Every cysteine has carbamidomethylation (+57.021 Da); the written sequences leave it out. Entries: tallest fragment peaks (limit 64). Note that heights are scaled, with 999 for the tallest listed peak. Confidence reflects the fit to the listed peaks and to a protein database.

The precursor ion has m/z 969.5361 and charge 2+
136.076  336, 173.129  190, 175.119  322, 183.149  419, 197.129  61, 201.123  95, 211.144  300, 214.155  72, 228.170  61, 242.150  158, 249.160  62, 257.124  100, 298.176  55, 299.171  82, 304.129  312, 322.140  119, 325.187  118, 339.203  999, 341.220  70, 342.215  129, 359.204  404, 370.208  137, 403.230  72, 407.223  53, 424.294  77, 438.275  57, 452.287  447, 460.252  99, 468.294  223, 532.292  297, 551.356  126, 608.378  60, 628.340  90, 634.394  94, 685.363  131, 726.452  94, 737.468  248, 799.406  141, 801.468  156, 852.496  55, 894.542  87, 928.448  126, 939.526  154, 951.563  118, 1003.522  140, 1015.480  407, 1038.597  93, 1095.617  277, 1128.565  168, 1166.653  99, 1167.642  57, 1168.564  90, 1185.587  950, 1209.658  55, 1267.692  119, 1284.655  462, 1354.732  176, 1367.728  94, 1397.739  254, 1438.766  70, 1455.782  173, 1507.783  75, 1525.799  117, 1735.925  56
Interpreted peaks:
175.119  y1+ +R
403.230  y3+ +LD
726.452  y6+ +PLI
894.542  y8+ +PA
951.563  y9+ +G
1038.597  y10+ +S
1095.617  y11+ +G
1166.653  y12+ +A
1267.692  y13+ +T
1354.732  y14+ +S
1455.782  y15+ +T
242.150  b3+ +LAG
299.171  b4+ +G
370.208  b5+ +A
1438.766  y15-NH3+
1735.925  y19-H2O+
214.155  a3+
342.215  a5+
First choice: LAGGALTSTAGSGPAPLILDR
Match probability: 0.99
Modified residues: none
Chemical formula: C84H144N24O28
Precursor mass error: -0.3 ppm
Share of listed intensity explained: 20%
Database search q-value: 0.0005
Neutral mass: 1937.058 Da

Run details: Species listed for the study: Spodoptera frugiperda and Trichoplusia ni. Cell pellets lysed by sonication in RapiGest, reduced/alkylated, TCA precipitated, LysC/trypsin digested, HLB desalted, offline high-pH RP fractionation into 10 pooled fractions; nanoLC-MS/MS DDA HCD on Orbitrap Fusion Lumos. The sample: strain: Sf21; material: cells; extract: tryptic peptides, high pH reversed-phase prefractionated; method: MaxQuant Andromeda peak list, HCD FTMS. Digestion: trypsin. Where isotope peaks gave a fragment's charge, it was converted to its singly charged m/z.